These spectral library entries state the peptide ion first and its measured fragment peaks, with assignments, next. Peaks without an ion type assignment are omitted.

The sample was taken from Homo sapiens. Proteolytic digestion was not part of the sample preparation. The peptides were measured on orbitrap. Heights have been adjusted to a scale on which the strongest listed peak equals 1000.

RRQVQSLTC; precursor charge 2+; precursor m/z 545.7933
223.075 / 76 <y2>
270.672 / 21 <b4++>
296.183 / 11 <b2-NH3>
334.702 / 35 <b5++>
369.212 / 32 <b6-H2O++>
413.273 / 18 <a3>
424.241 / 33 <b3-NH3>
523.310 / 81 <b4-NH3>
536.786 / 28 <precursor-H2O++>
537.280 / 45 <precursor-NH3++>
540.336 / 13 <b4>
651.368 / 143 <b5-NH3>
727.431 / 182 <a6>
737.415 / 14 <b6-H2O>
738.400 / 245 <b6-NH3>
755.426 / 129 <b6>
840.519 / 207 <a7>
851.485 / 75 <b7-NH3>
868.511 / 69 <b7>
951.548 / 56 <b8-H2O>
969.558 / 67 <b8>
1090.577 / 1000 <precursor>
How sure: 0.99